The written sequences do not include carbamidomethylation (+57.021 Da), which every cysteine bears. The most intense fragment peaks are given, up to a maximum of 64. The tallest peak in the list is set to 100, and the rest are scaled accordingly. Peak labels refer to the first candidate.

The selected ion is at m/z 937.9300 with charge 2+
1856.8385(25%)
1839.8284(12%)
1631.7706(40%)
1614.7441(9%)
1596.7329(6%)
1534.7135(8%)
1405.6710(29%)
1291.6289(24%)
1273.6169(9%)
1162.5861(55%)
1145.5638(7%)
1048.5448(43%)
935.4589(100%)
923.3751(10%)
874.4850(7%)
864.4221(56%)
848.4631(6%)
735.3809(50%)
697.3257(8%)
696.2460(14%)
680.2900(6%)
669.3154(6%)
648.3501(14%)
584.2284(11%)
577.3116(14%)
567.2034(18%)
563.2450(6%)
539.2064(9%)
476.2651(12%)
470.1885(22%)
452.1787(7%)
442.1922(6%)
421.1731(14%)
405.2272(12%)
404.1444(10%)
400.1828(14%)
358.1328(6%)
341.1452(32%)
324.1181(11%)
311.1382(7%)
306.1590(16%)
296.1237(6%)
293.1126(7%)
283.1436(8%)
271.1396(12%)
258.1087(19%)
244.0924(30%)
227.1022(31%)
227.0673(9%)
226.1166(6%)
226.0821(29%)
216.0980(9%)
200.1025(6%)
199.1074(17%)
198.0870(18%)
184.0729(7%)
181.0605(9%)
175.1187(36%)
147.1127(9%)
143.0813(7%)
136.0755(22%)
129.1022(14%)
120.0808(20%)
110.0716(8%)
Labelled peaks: 175.1187 (y1 +R), 306.1590 (y2 +M), 405.2272 (y3 +V), 476.2651 (y4 +A), 577.3116 (y5 +T), 648.3501 (y6 +A), 735.3809 (y7 +S), 864.4221 (y8 +E), 935.4589 (y9 +A), 1048.5448 (y10 +L), 1162.5861 (y11 +N), 1291.6289 (y12 +E), 1405.6710 (y13 +N), 1534.7135 (y14 +E), 1631.7706 (y15 +P), 244.0924 (b2 +QD), 341.1452 (b3 +P), 470.1885 (b4 +E), 584.2284 (b5 +N), 1145.5638 (y11-NH3), 1273.6169 (y12-H2O), 1614.7441 (y15-NH3), 226.0821 (b2-H2O), 227.0673 (b2-NH3), 324.1181 (b3-NH3), 452.1787 (b4-H2O), 567.2034 (b5-NH3), 696.2460 (b6-NH3), 923.3751 (b8-NH3), 216.0980 (a2), 442.1922 (a4), 199.1074 (int. PE-CO), 227.1022 (int. PE), 358.1328 (int. NEN)
Plausible peptides:
1. QDPENENLAESATAVMR - confident, 99%
Modified residues: none; Precursor error: -1.2 ppm; Bond coverage: 15 of 16; Precursor neutral mass: 1873.845 Da

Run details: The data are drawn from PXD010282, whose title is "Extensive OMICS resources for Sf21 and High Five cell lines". The study's record names Spodoptera frugiperda and Trichoplusia ni. The sample: strain: Sf21; material: cells; extract: tryptic peptides, high pH reversed-phase prefractionated; method: MaxQuant Andromeda peak list, HCD FTMS. Protein cleavage by trypsin. The software merged each recognised isotope cluster into one peak at charge 1.